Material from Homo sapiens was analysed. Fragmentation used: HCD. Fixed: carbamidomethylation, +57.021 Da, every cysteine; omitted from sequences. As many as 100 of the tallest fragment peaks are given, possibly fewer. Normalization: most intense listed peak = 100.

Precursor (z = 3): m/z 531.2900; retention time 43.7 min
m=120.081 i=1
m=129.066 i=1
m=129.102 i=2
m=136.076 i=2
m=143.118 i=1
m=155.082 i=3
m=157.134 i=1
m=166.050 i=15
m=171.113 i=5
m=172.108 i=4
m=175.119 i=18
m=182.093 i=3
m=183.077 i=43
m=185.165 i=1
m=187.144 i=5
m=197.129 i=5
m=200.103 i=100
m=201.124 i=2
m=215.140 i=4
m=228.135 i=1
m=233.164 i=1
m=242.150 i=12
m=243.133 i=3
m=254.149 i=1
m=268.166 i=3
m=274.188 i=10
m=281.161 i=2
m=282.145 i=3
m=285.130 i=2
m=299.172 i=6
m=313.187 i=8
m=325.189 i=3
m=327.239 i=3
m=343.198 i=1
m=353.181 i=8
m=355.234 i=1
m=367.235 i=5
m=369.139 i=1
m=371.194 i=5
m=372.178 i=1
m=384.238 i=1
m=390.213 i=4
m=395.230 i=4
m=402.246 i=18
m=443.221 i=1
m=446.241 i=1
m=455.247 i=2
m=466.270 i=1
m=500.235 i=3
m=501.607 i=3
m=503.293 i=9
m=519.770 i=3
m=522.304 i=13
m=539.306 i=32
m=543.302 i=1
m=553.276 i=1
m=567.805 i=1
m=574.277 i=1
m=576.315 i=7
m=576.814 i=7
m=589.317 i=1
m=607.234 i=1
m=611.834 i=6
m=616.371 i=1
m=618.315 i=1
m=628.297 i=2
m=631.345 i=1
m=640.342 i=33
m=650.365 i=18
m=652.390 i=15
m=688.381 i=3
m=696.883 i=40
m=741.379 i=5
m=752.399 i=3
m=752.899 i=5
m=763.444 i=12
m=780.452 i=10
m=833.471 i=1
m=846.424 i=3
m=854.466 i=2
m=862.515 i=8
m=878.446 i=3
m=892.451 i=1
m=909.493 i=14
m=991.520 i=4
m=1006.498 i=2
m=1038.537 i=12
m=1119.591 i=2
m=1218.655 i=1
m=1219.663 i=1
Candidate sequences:
* AQIGALEEQLHQVR | almost certain
PTMs: none
Matched intensity: 71%
Backbone bonds with an ion: 12 of 13
Observed mass: 1590.848 Da
Ion assignments: 129.066 (internal-GA); 143.118 (internal-IG-CO); 171.113 (internal-IG); 172.108 (a2); 175.119 (y1); 182.093 (b2-H2O); 183.077 (b2-NH3); 200.103 (b2); 215.140 (internal-LE-CO); 228.135 (internal-QV); 242.150 (internal-QI); 243.133 (internal-LE); 274.188 (y2); 299.172 (internal-QIG); 313.187 (b3); 353.181 (b4-NH3); 355.234 (internal-IGAL); 371.194 (internal-EQL); 372.178 (internal-LEE); 384.238 (y3-H2O); 402.246 (y3); 446.241 (y7-H2O^2); 455.247 (y7^2); 500.235 (internal-LEEQ); 519.770 (y8^2); 539.306 (y4); 567.805 (y9-NH3^2); 576.315 (y9^2); 576.814 (y9^2 isotope); 611.834 (y10^2); 640.342 (y11^2); 652.390 (y5); 696.883 (y12^2); 752.399 (y13-NH3^2); 780.452 (y6); 909.493 (y7); 1038.537 (y8)